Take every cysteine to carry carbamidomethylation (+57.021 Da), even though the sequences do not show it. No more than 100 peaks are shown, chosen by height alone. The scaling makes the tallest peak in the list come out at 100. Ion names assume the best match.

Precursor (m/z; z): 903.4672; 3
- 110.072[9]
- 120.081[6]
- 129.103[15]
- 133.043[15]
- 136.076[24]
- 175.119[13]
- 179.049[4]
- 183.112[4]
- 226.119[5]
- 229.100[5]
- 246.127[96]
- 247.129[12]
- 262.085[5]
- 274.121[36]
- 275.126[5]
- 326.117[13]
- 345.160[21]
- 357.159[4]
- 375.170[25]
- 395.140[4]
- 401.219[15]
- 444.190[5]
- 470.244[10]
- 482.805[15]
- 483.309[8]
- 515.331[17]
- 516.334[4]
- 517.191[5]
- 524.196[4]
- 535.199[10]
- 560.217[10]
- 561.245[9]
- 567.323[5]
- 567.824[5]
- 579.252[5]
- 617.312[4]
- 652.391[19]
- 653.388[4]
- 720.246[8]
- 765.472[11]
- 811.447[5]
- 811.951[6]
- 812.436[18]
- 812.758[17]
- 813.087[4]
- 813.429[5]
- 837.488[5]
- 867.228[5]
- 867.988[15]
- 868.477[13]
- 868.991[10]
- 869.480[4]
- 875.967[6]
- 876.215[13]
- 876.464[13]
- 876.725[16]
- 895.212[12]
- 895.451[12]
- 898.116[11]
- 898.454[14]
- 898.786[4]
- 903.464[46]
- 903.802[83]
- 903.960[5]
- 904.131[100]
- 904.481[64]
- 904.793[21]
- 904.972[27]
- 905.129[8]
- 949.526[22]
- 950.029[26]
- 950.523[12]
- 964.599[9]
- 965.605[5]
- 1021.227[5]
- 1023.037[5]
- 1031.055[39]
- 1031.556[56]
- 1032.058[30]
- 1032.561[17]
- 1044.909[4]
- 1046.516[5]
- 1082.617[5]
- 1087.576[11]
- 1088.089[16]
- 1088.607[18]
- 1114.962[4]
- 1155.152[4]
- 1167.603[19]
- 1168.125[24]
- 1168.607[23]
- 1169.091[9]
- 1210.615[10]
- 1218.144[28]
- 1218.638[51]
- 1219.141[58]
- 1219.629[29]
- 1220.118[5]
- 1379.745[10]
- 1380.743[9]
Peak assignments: 175.119 -> y1+; 515.331 -> y5+; 652.391 -> y6+; 765.472 -> y7+; 964.599 -> y9+; 482.805 -> y9++; 1379.745 -> y12+; 811.447 -> y14++; 867.988 -> y15++; 949.526 -> y16++; 1031.055 -> y17++; 1087.576 -> y18++; 1167.603 -> y19++; 1218.144 -> y20++; 274.121 -> b2+; 375.170 -> b3+; 535.199 -> b4+; 357.159 -> b3-H2O+; 517.191 -> b4-H2O+; 133.043 -> a1+; 246.127 -> a2+; 903.464 -> parent+++; 262.085 -> internal TC; 110.072 -> imm H; 136.076 -> imm Y; 247.129 -> a2+ isotope; 275.126 -> b2+ isotope; 483.309 -> y9++ isotope; 516.334 -> y5+ isotope; 653.388 -> y6+ isotope; 811.951 -> y14++ isotope; 903.802 -> parent+++ isotope; 904.131 -> parent+++ 2nd isotope; 950.029 -> y16++ isotope; 950.523 -> y16++ 2nd isotope; 965.605 -> y9+ isotope; 1031.556 -> y17++ isotope; 1032.058 -> y17++ 2nd isotope; 1032.561 -> y17++ 3rd isotope; 1218.638 -> y20++ isotope; 1219.141 -> y20++ 2nd isotope; 1380.743 -> y12+ isotope
Peptide call: CITCIYYLNKNWDAKLHGGILR (confidence 99%)
Elemental formula: C122H190N34O32S2
Theoretical neutral mass: 2707.3727 Da
Matched intensity: 61%
Bonds covered: 13 of 21
Protein match: Prolyl hydroxylase EGLN3 (EGLN3, Q9H6Z9)
Location: 145-166

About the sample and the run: The specimen is from Homo sapiens. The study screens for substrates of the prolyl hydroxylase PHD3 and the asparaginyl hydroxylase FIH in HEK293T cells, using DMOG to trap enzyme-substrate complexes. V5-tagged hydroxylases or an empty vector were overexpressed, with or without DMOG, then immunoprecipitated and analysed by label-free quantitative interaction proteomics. Sample details: strain: HEK293T; medium: DMEM with 10% fetal calf serum and 2 mM glutamine; method: Q Exactive, HCD, label-free. The protease here was trypsin. Fragmented using HCD.